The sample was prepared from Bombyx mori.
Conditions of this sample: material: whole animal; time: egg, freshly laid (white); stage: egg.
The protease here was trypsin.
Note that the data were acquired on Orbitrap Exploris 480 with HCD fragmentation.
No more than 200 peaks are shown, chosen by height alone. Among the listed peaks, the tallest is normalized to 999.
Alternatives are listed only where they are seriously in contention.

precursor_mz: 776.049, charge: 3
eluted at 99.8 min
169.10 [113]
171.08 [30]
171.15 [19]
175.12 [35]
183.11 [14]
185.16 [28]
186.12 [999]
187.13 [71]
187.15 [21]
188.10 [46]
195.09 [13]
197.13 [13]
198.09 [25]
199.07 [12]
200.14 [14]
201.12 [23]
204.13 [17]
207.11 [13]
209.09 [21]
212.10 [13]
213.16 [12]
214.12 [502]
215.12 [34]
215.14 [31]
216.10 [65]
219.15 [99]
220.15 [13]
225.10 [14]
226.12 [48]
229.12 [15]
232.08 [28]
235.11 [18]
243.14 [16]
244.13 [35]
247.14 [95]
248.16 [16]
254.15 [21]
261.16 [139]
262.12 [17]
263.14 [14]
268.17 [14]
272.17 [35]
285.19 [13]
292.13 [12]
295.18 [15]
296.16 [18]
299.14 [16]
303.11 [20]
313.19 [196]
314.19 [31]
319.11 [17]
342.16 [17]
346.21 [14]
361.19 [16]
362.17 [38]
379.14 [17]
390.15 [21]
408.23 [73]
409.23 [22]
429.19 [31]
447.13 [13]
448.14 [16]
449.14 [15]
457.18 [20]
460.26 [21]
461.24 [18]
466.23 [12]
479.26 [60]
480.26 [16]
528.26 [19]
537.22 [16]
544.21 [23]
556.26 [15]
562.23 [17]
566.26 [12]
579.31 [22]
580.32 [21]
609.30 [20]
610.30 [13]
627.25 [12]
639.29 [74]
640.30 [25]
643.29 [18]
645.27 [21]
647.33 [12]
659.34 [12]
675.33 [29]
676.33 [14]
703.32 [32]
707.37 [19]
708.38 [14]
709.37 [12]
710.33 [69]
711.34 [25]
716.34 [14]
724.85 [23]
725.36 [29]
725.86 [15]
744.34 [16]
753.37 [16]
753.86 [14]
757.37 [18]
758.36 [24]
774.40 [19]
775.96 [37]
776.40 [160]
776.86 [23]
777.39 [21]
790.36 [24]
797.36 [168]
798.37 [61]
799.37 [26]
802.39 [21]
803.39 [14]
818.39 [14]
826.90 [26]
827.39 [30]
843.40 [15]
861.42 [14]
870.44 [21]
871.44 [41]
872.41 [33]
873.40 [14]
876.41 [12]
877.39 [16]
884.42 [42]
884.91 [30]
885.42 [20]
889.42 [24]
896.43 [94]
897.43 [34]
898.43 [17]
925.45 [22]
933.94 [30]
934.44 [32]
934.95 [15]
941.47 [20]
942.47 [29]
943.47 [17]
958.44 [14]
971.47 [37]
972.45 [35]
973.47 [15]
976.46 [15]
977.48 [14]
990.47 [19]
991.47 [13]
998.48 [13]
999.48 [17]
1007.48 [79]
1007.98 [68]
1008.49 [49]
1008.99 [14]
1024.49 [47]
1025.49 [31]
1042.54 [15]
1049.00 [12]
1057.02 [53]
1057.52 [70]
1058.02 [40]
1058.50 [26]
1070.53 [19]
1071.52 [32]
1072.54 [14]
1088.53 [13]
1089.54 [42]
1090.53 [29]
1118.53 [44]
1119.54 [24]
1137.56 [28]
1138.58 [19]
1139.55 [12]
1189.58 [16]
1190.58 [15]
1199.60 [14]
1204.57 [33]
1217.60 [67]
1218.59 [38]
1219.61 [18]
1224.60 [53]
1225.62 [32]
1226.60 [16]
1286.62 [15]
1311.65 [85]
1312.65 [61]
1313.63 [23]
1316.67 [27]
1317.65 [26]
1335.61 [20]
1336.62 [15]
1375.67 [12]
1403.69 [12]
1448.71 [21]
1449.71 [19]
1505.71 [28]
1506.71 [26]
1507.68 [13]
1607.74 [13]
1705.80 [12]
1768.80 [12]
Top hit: NVVFVDFGHSSLQVSAC(+57.02)AFNK
Match probability: 0.99
Also possible: none in contention
PTMs: carbamidomethylation on C17
Molecular formula: C104H156N28O31S
Bond coverage: 19 of 20
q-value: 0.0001
Protein: 97 kDa heat shock protein (101745384, A0A8R2C6R9)
Taxon: Bombyx mori
Measured neutral mass: 2325.125 Da
Residues whose order the peaks leave open: N1-V2
Peaks accounted for: y2 261.16, y3 408.23, y4 479.26, y5 639.29, y6 710.33, y7 797.36, y8 896.43, y9 1024.49, y10 1137.56, y11 1224.60, y12 1311.65, y13 1448.71, y13(2+) 724.85, y14 1505.71, y14(2+) 753.37, y15(2+) 826.90, y16(2+) 884.42, y17(2+) 933.94, y18(2+) 1007.48, y19(2+) 1057.02, b2 214.12, b3 313.19, b4 460.26, b11 1189.58, b20(2+) 1090.53, y2-NH3 244.13, y12-H2O(2+) 647.33, y13-NH3(2+) 716.34, y15-NH3(2+) 818.39, y17-NH3(2+) 925.45, b3-H2O 295.18, b3-NH3 296.16, b8-NH3 861.42, b9-NH3 998.48, a2 186.12, a3 285.19, internal SL-H2O 183.11, internal GH 195.09, internal SL 201.12, internal VF-CO 219.15, internal HS 225.10, internal AC(+57.02) 232.08, internal VF 247.14, internal FN 262.12, internal AC(+57.02)A 303.11, internal SAC(+57.02) 319.11, internal FGH 342.16, internal VVF 346.21, internal FVD 362.17, internal C(+57.02)AF 379.14, internal SAC(+57.02)A 390.15, internal FGHS 429.19, internal DFGH 457.18, internal VFVD 461.24, a2 13C 187.13, internal VF-CO 13C 220.15, b3 13C 314.19, y3 13C 409.23, y5 13C 640.30, y6 13C 711.34, y13(2+) 13C 725.36, y13(2+) 13C2 725.86, y7 13C 798.37, y7 13C2 799.37, y16(2+) 13C 884.91, y16(2+) 13C2 885.42, y8 13C 897.43, y8 13C2 898.43, y17(2+) 13C 934.44, y18(2+) 13C 1007.98, y18(2+) 13C2 1008.49, y18(2+) 13C3 1008.99, y9 13C 1025.49, y19(2+) 13C 1057.52, y19(2+) 13C2 1058.02, b11 13C 1190.58, y12 13C 1312.65, y13 13C 1449.71, y14 13C 1506.71